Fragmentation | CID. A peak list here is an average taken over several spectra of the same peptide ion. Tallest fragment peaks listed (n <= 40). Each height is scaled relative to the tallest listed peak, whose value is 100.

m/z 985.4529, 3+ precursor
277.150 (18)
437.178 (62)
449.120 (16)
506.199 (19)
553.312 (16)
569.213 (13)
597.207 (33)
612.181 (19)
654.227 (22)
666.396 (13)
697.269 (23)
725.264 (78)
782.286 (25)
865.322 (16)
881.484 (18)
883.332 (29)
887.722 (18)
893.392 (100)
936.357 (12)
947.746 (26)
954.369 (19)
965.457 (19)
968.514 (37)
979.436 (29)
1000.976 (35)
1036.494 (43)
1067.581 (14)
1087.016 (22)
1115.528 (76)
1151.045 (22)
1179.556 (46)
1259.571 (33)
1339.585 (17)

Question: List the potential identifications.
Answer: {"IYC[Carbamidomethyl]C[Carbamidomethyl]GAGTAADTEAVTDMVSSQLQLHR": "high, 99%"}

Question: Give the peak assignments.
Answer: 277.150: b2, 437.178: b3, 449.120: int(C[Carbamidomethyl]C[Carbamidomethyl]GA), 553.312: y4, 569.213: a4, 597.207: b4, 654.227: b5, 666.396: y5, 697.269: a6, 725.264: b6, 782.286: b7, 865.322: b8-H2O, 881.484: y7, 883.332: b8, 893.392: y25+++, 936.357: b9-H2O, 947.746: y26+++, 954.369: b9, 965.457: y17++, 968.514: y8, 979.436: prec-H2O+++, 1000.976: y18++, 1036.494: y19++, 1067.581: y9, 1087.016: y20++, 1115.528: y21++, 1151.045: y22++, 1179.556: y23++, 1259.571: y24++, 1339.585: y25++